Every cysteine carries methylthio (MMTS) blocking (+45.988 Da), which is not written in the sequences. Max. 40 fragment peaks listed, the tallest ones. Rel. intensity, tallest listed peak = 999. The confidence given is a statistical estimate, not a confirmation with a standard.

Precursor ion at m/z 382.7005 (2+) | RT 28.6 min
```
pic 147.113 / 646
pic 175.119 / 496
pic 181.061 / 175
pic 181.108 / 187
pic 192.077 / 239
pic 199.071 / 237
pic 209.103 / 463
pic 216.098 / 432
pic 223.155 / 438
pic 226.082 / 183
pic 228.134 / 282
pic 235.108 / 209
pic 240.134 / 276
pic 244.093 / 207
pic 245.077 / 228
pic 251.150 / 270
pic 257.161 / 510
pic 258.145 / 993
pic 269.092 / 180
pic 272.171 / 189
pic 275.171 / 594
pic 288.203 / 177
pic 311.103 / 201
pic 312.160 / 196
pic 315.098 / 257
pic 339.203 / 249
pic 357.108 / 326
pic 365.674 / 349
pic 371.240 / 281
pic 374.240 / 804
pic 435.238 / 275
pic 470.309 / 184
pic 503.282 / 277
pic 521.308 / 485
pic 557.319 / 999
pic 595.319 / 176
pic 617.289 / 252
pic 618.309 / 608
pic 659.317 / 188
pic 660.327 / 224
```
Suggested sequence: GDAFLNK, probability 30%
Neutral mass: 763.386 Da
Explained peaks: 374.240 is y3; 147.113 is y1; 521.308 is y4; 216.098 is a3; 244.093 is b3; 226.082 is b3-18

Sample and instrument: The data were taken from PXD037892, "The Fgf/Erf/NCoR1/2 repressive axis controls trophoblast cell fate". Sampled organism(s): Mus musculus. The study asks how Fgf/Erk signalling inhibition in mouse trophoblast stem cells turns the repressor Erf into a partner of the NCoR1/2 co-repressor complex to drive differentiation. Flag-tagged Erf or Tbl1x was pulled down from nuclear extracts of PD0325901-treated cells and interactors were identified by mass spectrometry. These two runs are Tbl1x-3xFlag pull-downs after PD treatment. Sample details: strain: TSGFP trophoblast stem cell line; material: trophoblast stem cells; genotype: Tbl1x-3xFlag overexpression; treatment: PD0325901; dose: 3 µM; extract: anti-FLAG co-immunoprecipitation of nuclear extract, on-bead digest; method: Orbitrap Fusion Lumos. The proteins underwent trypsin digestion. Ions fragmented via HCD.